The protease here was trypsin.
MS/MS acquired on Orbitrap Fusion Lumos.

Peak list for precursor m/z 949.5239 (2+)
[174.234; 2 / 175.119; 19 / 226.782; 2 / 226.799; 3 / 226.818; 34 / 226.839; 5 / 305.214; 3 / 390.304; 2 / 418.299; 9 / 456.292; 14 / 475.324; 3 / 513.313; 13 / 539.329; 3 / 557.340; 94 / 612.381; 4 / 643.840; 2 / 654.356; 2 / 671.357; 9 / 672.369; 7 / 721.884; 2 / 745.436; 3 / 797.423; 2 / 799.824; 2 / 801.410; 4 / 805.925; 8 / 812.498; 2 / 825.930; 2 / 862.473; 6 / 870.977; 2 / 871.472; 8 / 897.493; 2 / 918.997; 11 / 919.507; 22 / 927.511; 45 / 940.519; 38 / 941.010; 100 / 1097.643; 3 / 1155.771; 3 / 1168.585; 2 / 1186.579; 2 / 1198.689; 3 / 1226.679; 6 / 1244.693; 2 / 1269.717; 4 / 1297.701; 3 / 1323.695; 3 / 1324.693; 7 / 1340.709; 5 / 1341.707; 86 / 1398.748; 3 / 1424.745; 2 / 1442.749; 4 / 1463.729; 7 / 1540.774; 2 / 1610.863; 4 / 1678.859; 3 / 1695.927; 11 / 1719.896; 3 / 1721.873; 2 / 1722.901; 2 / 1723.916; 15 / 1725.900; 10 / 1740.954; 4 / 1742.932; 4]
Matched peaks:
* 175.119 = y1
* 456.292 = y4
* 557.340 = y5
* 672.369 = y6
* 801.410 = y7
* 643.840 = y11^2+
* 418.299 = b1
* 475.324 = b2
* 612.381 = b3
* 812.498 = b5
* 1097.643 = b7
* 1226.679 = b8
* 1341.707 = b9
* 671.357 = b9^2+
* 1442.749 = b10
* 721.884 = b10^2+
* 1610.863 = b12
* 805.925 = b12^2+
* 1723.916 = b13
* 862.473 = b13^2+
* 539.329 = y5-18
* 654.356 = y6-18
* 1168.585 = y10-17
* 1463.729 = y13-17
* 1323.695 = b9-18
* 1324.693 = b9-17
* 1424.745 = b10-18
* 797.423 = b12-17^2+
* 390.304 = a1
* 1198.689 = a8
* 1695.927 = a13
* 940.519 = p-18^2+
* 941.010 = p-17^2+
* 305.214 = whole tag
Matches:
  (tmtpro)-IGHTVEREDTPAIR (99%)
Modifications: a TMTpro tag on the N-terminus
Chemical formula: C75[13C]7H137N23[15N]2O26
Monoisotopic mass: 1897.0342 Da
Mass error: -0.5 ppm
Matched intensity: 70%
Cleavages seen: 10 of 13
Precursor neutral mass: 1897.033 Da
Residues whose order the peaks leave open: T4-V5, E6-R7, P11-A12